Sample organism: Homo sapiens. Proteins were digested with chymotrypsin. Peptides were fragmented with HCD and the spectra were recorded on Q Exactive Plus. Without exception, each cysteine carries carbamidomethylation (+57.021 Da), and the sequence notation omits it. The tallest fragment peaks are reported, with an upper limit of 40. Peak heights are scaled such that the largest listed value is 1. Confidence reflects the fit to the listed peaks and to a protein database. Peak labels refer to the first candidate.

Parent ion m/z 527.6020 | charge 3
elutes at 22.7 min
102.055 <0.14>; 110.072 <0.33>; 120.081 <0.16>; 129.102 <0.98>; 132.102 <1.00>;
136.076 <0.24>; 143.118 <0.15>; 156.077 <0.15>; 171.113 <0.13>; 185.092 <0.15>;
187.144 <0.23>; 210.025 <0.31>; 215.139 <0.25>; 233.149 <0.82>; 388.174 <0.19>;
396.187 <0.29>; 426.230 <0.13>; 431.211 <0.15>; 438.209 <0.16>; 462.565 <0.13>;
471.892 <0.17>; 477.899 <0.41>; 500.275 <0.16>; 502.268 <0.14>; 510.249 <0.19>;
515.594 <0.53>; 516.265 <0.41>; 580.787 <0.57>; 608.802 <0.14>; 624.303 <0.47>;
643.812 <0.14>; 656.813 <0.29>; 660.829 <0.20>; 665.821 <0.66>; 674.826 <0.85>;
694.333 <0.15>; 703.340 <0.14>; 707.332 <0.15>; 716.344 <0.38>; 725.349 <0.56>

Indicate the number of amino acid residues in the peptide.
Residue count: 14.

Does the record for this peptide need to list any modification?
Modifications to report: none.

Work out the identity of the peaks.
132.102  y1 +L
233.149  y2 +T
388.174  b3 +RCA
516.265  b4 +K
431.211  b7 2+ +CGK
580.787  b10 2+ +GLE
624.303  b11 2+ +S
674.826  b12 2+ +T
725.349  b13 2+ +T
215.139  y2-H2O
665.821  b12-H2O 2+
716.344  b13-H2O 2+
143.118  int(GL-CO)
171.113  int(GL)
102.055  E immonium

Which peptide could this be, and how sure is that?
RCAKCGKGLESTTL - firm, 99%

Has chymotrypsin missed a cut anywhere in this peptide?
1, on the C-terminal side of L9.

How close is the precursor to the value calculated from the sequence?
m/z calculated: 527.6010. Resulting error: +2.0 ppm.

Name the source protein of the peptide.
Cysteine and glycine-rich protein 1 (CSRP1, P21291), residues 145 to 158.